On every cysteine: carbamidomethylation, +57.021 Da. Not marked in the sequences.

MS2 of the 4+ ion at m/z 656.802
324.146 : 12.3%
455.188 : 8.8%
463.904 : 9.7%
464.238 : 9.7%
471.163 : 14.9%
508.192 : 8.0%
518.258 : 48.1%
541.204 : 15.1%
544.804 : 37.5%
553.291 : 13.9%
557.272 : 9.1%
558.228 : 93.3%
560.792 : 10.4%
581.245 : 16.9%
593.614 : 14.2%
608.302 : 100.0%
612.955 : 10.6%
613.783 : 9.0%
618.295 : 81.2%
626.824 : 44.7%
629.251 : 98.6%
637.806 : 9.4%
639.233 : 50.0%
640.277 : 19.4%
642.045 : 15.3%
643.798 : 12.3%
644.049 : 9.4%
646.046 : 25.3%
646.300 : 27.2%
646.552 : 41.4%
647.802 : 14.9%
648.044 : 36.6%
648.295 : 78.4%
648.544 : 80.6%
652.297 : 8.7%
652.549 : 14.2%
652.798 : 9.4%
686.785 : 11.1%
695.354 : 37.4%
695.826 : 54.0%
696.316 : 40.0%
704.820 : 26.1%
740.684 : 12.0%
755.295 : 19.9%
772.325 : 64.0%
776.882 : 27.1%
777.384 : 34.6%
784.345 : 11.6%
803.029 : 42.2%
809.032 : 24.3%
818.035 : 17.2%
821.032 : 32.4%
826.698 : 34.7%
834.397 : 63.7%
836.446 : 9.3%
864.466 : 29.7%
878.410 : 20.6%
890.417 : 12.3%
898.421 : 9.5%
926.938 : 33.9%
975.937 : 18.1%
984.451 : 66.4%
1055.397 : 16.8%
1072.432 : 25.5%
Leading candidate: [Carbamyl]-RDNEVDGQDYHFVVSREQMEK
Est. probability: 70%
Assigned peaks: 463.904 = y11^3+, 464.238 = y11^3+ M+1, 518.258 = y12^3+, 541.204 = b4-NH3, 553.291 = y9^2+, 558.228 = b4, 618.295 = y15^3+, 626.824 = y10^2+, 640.277 = b5-NH3, 652.297 = parent-H2O^4+, 652.549 = parent-NH3^4+, 652.798 = parent-NH3^4+ M+1, 686.785 = b11^2+, 695.354 = y11^2+, 755.295 = b6-NH3, 772.325 = b6, 776.882 = y12^2+, 777.384 = y12^2+ M+1, 809.032 = y20^3+, 826.698 = b20^3+, 834.397 = y13^2+, 898.421 = y14^2+, 926.938 = y15^2+, 975.937 = y16-NH3^2+, 984.451 = y16^2+, 1055.397 = b9-NH3, 1072.432 = b9

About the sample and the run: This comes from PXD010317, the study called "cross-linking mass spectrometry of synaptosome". Sampled organism(s): Mus musculus. The sample: run type: fraction series; strain: C57BL/6; material: cerebellum; extract: synaptosome fraction; treatment: DSSO cross-linking; fraction: SCX fraction 18. Proteolytic enzyme: trypsin. Data were collected with CID fragmentation on LTQ Orbitrap Elite.